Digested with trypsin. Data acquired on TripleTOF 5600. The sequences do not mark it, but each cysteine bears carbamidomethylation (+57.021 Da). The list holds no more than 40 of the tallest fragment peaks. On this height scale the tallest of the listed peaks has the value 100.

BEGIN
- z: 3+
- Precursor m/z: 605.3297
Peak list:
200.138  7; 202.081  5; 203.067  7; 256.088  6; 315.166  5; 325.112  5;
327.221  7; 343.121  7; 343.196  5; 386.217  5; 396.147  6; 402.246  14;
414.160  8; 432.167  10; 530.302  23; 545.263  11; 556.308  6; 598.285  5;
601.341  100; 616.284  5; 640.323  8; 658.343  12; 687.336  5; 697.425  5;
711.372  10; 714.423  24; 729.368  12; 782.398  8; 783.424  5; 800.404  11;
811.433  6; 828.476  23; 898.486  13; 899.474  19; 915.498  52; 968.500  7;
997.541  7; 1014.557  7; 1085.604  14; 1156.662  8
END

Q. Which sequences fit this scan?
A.
1. SDGTAILAAVSNIAQNIR | 99%

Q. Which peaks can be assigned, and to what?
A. 402.246: y3, 530.302: y4, 601.341: y5, 714.423: y6, 828.476: y7, 915.498: y8, 1014.557: y9, 1085.604: y10, 1156.662: y11, 203.067: b2, 432.167: b5, 545.263: b6, 658.343: b7, 729.368: b8, 800.404: b9, 899.474: b10, 811.433: y7-NH3, 898.486: y8-NH3, 997.541: y9-NH3, 343.121: b4-H2O, 414.160: b5-H2O, 640.323: b7-H2O, 711.372: b8-H2O, 782.398: b9-H2O, 968.500: b11-H2O, 202.081: internal-SN, 315.166: internal-SNI, 343.196: internal-GTAI

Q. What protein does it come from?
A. NADH-ubiquinone oxidoreductase 75 kDa subunit, mitochondrial (NDUFS1, A0A8D1AAL8), residues 506 to 523 (other genes whose proteins hold it: 2).

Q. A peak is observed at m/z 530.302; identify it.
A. The peak at m/z 530.302 belongs to y4, i.e. the last 4 residues (QNIR), charge 1+.

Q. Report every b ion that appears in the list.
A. b2, b5, b6, b7, b8, b9 and b10.